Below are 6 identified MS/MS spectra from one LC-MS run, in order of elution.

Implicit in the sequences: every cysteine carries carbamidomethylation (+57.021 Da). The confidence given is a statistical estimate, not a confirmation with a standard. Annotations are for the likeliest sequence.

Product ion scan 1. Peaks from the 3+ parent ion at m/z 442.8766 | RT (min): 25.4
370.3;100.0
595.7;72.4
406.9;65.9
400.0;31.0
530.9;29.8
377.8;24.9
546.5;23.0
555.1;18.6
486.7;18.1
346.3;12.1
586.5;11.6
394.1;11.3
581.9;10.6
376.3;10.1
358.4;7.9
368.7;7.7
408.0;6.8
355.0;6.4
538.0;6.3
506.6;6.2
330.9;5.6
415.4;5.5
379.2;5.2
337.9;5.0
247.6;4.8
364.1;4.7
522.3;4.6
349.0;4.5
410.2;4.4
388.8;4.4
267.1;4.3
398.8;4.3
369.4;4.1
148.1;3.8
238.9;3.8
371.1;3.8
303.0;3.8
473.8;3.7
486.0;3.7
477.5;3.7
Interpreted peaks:
ion	m/z
y1	148.1
y6^2	346.3
y8^2	473.8
y9^2	530.9
y10^2	595.7
b2	267.1
b9^2	555.1
b9^3	370.3
b10^3	394.1
y10-H2O^2	586.5
Possible peptides: {"HENVRNRSDAE": "good"}
Precursor mass error: +0.6 ppm; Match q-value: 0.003; Organism: Schizosaccharomyces pombe; Neutral mass: 1325.608 Da; Residues whose order the peaks leave open: V4-R5, N6-D9

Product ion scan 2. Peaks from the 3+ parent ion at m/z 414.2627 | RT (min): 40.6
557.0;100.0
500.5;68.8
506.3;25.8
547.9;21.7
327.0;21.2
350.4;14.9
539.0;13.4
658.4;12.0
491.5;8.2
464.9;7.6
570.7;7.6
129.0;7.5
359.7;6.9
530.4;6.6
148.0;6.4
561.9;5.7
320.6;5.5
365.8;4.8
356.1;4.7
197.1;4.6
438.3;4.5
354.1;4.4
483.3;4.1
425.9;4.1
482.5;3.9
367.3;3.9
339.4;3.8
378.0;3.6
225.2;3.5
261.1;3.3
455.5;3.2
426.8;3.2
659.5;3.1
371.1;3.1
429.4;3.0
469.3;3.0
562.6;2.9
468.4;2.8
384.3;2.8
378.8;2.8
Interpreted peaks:
ion	m/z
y1	148.0
y2	261.1
y4	530.4
y5	658.4
y7^2	429.4
y8^2	464.9
y9^2	500.5
y10^2	557.0
b4	384.3
b5	455.5
b2-NH3	225.2
y5 13C	659.5
Possible peptides: {"KLAAAKQRLLE": "firm"}
Precursor mass error: -0.0 ppm; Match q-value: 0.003; Organism: Schizosaccharomyces pombe; Neutral mass: 1239.766 Da; Residues whose order the peaks leave open: R8-L9

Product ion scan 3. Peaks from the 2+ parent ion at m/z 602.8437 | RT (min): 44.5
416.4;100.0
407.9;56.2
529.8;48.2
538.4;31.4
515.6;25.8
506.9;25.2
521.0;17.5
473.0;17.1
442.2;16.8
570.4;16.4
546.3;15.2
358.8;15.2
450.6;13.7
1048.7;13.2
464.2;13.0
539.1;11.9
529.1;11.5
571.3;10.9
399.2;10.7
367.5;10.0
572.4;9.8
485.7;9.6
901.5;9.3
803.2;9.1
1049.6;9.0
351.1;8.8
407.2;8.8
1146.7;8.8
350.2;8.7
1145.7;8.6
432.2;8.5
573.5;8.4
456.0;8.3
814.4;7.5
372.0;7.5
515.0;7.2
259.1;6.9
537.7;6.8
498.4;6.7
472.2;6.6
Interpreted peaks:
ion	m/z
y8	901.5
y9	1048.7
b4	432.2
b6^2	358.8
b8^2	473.0
b9^2	529.8
y4-NH3	472.2
b5-H2O	570.4
b7-NH3	814.4
y9 13C	1049.6
Possible peptides: {"RFAGRKDLLE": "firm"}
Precursor mass error: +0.4 ppm; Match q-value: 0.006; Organism: Schizosaccharomyces pombe; Neutral mass: 1203.673 Da; Residues whose order the peaks leave open: A3-G4, R5-K6, D7-L8

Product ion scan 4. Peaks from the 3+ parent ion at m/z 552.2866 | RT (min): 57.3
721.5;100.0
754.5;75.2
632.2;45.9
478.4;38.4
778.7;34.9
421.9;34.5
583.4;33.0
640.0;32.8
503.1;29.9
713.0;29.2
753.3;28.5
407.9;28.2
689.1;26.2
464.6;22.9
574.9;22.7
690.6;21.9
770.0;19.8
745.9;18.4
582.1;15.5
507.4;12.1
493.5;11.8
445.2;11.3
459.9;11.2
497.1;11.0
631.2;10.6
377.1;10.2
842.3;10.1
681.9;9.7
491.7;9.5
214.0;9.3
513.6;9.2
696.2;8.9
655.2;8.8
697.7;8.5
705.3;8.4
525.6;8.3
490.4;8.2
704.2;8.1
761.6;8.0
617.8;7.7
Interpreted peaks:
ion	m/z
y10^2	583.4
y11^2	640.0
y12^2	721.5
y13^2	778.7
b2	214.0
b3	377.1
b11^2	655.2
b12^2	690.6
b13^2	754.5
y6-H2O	705.3
b4 or y8^2	490.4
Possible peptides: {"VNYLGEKKQFTAQE": "good"}
Precursor mass error: +1.0 ppm; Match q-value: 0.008; Organism: Schizosaccharomyces pombe; Neutral mass: 1653.838 Da; Residues whose order the peaks leave open: G5-T11

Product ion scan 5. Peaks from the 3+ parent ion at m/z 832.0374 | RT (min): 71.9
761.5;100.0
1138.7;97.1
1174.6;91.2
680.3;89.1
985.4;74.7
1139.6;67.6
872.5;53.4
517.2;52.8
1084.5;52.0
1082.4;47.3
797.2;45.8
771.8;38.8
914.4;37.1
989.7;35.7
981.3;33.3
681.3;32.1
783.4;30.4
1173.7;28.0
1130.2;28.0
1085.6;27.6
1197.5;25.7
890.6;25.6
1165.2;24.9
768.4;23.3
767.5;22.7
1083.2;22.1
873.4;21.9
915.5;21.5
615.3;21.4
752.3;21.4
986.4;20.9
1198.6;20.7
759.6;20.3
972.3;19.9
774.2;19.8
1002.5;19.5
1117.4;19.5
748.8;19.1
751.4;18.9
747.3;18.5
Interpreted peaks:
ion	m/z
y5	517.2
y6	680.3
y8	914.4
b9	985.4
b13^2	747.3
b17^2	989.7
b19^2	1082.4
b20^2	1138.7
b21^3	783.4
b21-H2O^2	1165.2
b20^3 or y20-H2O^3	759.6
y6 13C	681.3
y8 13C	915.5
b9 13C	986.4
Possible peptides: {"LSKNANNENYDDDSSFYGKLAE": "good"}
Precursor mass error: -1.1 ppm; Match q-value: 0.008; Organism: Schizosaccharomyces pombe; Neutral mass: 2493.090 Da; Residues whose order the peaks leave open: L1-N9, Y10-D13, S15-F16, G18-K19

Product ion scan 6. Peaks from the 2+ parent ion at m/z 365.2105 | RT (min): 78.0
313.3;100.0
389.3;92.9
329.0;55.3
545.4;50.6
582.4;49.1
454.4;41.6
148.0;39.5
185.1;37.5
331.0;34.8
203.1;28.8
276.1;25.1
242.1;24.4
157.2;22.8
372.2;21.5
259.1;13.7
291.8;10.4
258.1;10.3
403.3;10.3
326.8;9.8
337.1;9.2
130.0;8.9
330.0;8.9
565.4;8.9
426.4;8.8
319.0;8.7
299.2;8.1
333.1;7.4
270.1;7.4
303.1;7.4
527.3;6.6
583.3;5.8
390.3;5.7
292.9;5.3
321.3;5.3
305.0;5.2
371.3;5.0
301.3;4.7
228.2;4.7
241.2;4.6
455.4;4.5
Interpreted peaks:
ion	m/z
y1	148.0
y2	276.1
y3	389.3
y5	545.4
b2	185.1
b3	242.1
b5	454.4
b6	582.4
y1-H2O	130.0
y2-H2O	258.1
y2-NH3	259.1
y3-NH3	372.2
y5-H2O	527.3
b6-NH3	565.4
a2	157.2
y3 13C	390.3
b5 13C	455.4
b6 13C	583.3
Possible peptides: {"AIGVLQE": "good"}
Precursor mass error: -0.6 ppm; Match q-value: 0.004; Organism: Schizosaccharomyces pombe; Neutral mass: 728.406 Da; Residues whose order the peaks leave open: A1-I2

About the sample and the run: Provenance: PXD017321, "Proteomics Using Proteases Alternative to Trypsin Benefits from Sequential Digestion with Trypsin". The sample originates from Schizosaccharomyces pombe OY26. Conditions of this sample: strain: oy26; material: whole cell lysate; extract: in-gel digest with GluC. Digestion: Glu-C. Precursors were fragmented using CID; instrument: LTQ Orbitrap Elite. The fragment scans are low resolution (about ±0.5 m/z).